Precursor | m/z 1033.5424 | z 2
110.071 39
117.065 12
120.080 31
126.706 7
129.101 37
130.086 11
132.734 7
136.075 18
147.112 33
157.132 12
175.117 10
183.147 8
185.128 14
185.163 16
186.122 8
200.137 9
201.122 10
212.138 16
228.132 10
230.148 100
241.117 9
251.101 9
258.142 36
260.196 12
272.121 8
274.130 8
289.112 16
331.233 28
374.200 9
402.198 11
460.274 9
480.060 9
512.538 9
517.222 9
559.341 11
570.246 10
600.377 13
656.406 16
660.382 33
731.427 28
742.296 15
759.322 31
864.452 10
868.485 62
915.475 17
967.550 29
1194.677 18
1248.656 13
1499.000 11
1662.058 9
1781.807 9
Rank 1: (cam)-SLGSDNQINIVHATVEALK [0.55]
Neutral mass: 2065.070 Da
Marked peaks:
147.11  y1
260.20  y2
331.23  y3
460.27  y4
559.34  y5
660.38  y6
731.43  y7
868.49  y8
967.55  y9
1194.68  y11
258.14  b2
402.20  b4
517.22  b5
759.32  b7
129.10  y1-H2O
130.09  y1-NH3
742.30  b7-NH3
117.07  a1
230.15  a2
374.20  a4
157.13  internal AL-CO
185.13  internal AL
200.14  internal IN-CO
201.12  internal TV
228.13  internal IN
110.07  imm(H)

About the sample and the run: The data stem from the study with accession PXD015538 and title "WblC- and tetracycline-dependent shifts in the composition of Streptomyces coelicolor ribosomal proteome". Species of origin: Streptomyces coelicolor A3(2). YEME cultures treated with 0.25 µg/ml tetracycline for 2 h; 70S ribosomes purified by sucrose gradient, urea denatured, reduced, alkylated, trypsin digested, C18 cleaned; nanoLC C18 100 min gradient, Q Exactive HCD, label-free quantification in MaxQuant. Proteins were cut into peptides with trypsin. Spectra were recorded on Q Exactive using HCD fragmentation.